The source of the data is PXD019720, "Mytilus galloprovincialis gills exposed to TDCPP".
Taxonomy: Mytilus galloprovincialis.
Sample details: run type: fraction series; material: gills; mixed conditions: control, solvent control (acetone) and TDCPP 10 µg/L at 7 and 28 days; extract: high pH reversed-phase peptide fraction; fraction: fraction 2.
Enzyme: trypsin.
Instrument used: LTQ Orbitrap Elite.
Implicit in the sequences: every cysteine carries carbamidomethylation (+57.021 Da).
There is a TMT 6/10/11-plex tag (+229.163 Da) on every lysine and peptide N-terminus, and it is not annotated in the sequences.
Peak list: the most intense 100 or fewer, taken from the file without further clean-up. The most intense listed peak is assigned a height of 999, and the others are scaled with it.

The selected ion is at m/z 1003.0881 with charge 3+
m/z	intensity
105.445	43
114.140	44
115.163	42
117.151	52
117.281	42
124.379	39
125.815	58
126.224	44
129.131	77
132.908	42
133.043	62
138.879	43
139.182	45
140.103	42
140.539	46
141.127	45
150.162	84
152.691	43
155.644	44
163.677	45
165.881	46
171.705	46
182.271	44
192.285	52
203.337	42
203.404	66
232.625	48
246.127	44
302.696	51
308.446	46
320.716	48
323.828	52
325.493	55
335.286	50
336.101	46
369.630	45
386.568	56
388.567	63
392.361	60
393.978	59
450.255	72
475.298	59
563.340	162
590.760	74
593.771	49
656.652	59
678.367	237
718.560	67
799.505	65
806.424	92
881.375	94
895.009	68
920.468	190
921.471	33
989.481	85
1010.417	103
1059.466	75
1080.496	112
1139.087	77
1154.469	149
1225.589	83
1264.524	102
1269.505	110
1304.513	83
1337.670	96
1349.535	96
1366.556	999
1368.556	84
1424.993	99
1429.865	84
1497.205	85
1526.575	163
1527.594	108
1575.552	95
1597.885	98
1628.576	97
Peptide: GYLDQNCQCICPDGSEECTSGATR
Posterior probability: 99%
Mods: only the fixed ones
Theoretical neutral mass: 3006.2415 Da
Share of listed intensity explained: 43%
Bond coverage: 12 of 23
Order not shown by the fragments: G1-Y2, Q8-I10, G14-S15, E17-R24
Peak labels:
881.375 → y_8
1010.417 → y_9
1154.469 → y_11
1269.505 → y_12
1366.556 → y_13
1526.575 → y_14
450.255 → b_2
563.340 → b_3
678.367 → b_4
806.424 → b_5
920.468 → b_6
1080.496 → b_7
1349.535 → y_13-17
133.043 → imm C(cam)
129.131 → tag reporter
921.471 → b_6 iso1